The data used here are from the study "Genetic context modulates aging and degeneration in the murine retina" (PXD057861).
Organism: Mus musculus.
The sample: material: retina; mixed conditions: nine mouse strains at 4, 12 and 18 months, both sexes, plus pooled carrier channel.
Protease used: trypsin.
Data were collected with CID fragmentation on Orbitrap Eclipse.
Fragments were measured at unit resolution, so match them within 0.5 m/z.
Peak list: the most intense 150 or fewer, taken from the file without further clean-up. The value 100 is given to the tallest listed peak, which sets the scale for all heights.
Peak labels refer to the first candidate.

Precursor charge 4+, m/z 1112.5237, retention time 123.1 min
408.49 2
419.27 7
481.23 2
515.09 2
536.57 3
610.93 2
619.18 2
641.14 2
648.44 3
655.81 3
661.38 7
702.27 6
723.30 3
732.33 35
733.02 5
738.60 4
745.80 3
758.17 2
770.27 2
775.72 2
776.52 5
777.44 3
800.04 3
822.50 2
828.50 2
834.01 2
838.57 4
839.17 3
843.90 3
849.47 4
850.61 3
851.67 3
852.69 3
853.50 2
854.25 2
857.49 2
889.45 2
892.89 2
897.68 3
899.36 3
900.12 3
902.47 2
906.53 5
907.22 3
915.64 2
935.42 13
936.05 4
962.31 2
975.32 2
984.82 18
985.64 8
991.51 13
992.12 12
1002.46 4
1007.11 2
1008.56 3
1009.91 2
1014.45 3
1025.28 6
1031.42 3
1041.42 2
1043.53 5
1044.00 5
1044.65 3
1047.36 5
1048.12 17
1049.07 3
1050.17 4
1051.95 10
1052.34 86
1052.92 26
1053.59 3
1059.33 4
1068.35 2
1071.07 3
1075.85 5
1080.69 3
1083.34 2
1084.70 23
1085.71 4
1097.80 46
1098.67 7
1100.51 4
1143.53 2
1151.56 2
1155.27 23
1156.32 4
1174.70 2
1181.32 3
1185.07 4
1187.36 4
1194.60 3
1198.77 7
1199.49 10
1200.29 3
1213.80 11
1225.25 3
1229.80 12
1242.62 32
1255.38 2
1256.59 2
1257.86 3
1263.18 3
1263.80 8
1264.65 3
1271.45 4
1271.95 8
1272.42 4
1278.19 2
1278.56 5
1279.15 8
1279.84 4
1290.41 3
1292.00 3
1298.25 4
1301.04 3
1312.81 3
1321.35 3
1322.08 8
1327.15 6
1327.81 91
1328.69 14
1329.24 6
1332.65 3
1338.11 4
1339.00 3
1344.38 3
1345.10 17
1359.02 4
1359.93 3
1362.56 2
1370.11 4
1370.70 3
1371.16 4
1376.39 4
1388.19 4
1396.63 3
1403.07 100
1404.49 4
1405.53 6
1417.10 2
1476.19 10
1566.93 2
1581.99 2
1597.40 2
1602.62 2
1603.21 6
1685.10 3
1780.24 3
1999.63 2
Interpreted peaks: 419.27 y3; 648.44 y5; 776.52 y6; 889.45 y7; 991.51 y14^2; 1097.80 y16^2; 1155.27 y17^2; 935.42 y21^3; 1476.19 y22^2; 1084.70 y25^3; 1242.62 y30^3; 723.30 b7
Sequence: [Acetyl]-AEPQPASSGLTDETAFSC[Carbamidomethyl]C[Carbamidomethyl]SDPDPSTK[TMTpro]DFLLQQTMLR
Conf.: firm
Mods: acetylation on the N-terminus, carbamidomethylation on C18, carbamidomethylation on C19 and a TMTpro tag on K27; Calculated mass: 4446.0626 Da; Precursor error: +0.7 ppm; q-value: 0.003; From protein: Lactoylglutathione lyase (Glo1, Q9CPU0); Observed mass: 4446.066 Da; Residues whose order the peaks leave open: A1-S7, S8-D12, E13-A15, S17-S20, P22-D23, P24-L30, Q33-T34, M35-R37